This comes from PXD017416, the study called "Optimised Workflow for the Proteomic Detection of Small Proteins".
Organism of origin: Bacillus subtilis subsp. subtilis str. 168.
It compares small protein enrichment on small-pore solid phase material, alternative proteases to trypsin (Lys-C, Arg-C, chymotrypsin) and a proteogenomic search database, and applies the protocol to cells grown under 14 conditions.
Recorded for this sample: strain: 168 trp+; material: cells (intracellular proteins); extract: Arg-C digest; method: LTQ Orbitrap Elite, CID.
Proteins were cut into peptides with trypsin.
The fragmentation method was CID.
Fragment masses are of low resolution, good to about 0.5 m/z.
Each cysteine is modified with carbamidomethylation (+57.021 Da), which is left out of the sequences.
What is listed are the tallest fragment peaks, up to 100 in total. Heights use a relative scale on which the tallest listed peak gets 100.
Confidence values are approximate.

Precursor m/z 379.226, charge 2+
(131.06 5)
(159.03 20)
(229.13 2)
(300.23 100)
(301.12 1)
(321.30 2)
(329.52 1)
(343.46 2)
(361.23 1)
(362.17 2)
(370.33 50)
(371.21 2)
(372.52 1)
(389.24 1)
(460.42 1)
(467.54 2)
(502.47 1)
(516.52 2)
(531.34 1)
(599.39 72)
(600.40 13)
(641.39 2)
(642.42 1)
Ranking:
1. ASPIIEK	almost certain, 98%
Mods: none
Calculated mass: 756.4382 Da
Bonds covered: 1 of 6
Precursor neutral mass: 756.437 Da
Termini: one end was not made by the enzyme
Order taken from the database: A1-S2, P3-K7
Peaks accounted for: y5++ = 300.23 | y5 = 599.39 | parent-H2O++ = 370.33 | b2 = 159.03 | y5 13C = 600.40 | a2 = 131.06